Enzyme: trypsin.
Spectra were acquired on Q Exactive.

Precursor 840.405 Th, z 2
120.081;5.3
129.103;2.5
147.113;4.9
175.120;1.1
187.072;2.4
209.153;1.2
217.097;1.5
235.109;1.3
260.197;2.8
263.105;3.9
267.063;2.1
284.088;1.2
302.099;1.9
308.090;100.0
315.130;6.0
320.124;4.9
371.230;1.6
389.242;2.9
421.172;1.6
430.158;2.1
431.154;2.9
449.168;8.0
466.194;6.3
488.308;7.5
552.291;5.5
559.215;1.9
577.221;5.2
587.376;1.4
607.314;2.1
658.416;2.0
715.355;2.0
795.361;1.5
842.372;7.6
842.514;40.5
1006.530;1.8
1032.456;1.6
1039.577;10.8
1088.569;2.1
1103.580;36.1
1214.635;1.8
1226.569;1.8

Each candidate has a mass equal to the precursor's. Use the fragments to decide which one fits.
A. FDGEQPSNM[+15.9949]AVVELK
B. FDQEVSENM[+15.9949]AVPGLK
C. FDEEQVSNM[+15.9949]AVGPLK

FDGEQPSNM[+15.9949]AVVELK, candidate A. Matching the b and y ions to the spectrum gives 13 for A, 3 for B and 3 for C.

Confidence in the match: 99%
Annotated peaks:
120.08 F immonium
129.10 y(1)-H2O
147.11 y(1)
235.11 a(2)
260.20 y(2)
263.11 b(2)
284.09 int DGE-H2O
302.10 int DGE
315.13 int GEQ
320.12 b(3)
371.23 y(3)-H2O
389.24 y(3)
421.17 a(4)
430.16 int DGEQ
431.15 b(4)-H2O
449.17 b(4)
488.31 y(4)
552.29 y(10)(2+)
559.22 b(5)-H2O
577.22 b(5)
587.38 y(5)
607.31 y(11)-H2O(2+)
658.42 y(6)
1006.53 y(9)
1039.58 y(10)-CH4SO
1103.58 y(10)